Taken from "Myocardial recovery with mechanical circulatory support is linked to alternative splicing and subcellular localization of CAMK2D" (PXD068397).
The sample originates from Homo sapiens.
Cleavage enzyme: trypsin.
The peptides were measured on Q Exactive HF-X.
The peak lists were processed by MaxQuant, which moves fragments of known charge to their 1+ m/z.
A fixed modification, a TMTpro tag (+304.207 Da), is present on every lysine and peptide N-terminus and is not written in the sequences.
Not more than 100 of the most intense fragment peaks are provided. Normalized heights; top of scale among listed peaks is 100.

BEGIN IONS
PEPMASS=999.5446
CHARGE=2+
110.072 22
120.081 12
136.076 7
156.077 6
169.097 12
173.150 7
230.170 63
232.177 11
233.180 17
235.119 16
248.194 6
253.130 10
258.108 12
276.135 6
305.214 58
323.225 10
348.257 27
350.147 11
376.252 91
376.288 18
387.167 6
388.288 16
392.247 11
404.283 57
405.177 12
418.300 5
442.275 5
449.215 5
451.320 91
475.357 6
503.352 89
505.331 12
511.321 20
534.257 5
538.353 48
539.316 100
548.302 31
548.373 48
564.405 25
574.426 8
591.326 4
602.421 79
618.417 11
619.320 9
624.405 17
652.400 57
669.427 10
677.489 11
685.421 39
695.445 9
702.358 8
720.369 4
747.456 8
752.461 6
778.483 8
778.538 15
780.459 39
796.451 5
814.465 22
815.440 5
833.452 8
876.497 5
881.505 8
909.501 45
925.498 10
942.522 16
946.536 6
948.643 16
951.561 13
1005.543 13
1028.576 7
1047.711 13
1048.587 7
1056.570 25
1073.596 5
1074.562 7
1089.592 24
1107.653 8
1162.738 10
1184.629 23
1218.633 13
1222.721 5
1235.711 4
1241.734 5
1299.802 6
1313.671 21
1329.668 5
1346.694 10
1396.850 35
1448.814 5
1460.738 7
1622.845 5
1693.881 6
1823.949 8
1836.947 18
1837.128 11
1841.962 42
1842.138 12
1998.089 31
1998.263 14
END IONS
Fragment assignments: y1 +K at 451.320 | y2 +S at 538.353 | y3 +F at 685.421 | y4 +E at 814.465 | y5 +Q at 942.522 | y6 +F at 1089.592 | y7 +E at 1218.633 | y8 +Q at 1346.694 | y10 +YI at 1622.845 | b1 +A at 376.252 | b2 +Y at 539.316 | b3 +I at 652.400 | b4 +Q at 780.459 | b5 +E at 909.501 | b6 +F at 1056.570 | b7 +Q at 1184.629 | b8 +E at 1313.671 | b9 +F at 1460.738 | y4-H2O at 796.451 | y5-NH3 at 925.498 | y8-NH3 at 1329.668 | a1 at 348.257 | a2 at 511.321 | a3 at 624.405 | a4 at 752.461 | a5 at 881.505 | a6 at 1028.576 | precursor at 1998.089 | internal QE at 258.108 | internal FQ at 276.135 | internal QEF-H2O at 387.167 | internal QEF at 405.177 | internal YIQE at 534.257 | immonium F at 120.081 | immonium Y at 136.076 | cleaved tag at 305.214
Call: AYIQEFQEFSK [0.99]
Theoretical neutral mass: 1997.0755 Da; Bonds covered: 10 of 10; Taxon: Homo sapiens; Measured neutral mass: 1997.075 Da; Order not shown by the fragments: none